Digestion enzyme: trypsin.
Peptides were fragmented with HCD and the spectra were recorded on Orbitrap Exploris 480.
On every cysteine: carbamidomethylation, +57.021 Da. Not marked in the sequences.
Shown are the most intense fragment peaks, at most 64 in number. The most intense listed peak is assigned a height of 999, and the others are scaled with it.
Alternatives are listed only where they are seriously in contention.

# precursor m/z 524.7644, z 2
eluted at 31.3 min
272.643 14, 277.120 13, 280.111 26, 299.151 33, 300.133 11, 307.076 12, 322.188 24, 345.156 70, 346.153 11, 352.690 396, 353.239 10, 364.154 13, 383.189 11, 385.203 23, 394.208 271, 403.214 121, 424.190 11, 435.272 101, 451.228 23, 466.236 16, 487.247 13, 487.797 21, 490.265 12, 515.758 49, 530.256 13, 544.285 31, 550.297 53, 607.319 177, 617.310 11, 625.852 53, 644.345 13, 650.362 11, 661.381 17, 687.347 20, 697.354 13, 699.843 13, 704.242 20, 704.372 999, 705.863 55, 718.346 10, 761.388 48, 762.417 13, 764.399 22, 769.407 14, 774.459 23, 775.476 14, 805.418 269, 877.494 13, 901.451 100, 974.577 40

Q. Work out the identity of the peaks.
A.
y2 322.188
y3 435.272
y4 550.297
y5 607.319
y6 704.372
y6++ 352.690
y7 805.418
y7++ 403.214
b3 345.156
y6-NH3 687.347
y7-H2O++ 394.208
y8-H2O++ 487.247
precursor-H2O++ 515.758

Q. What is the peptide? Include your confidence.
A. {"GWTPGDLFR": 0.99}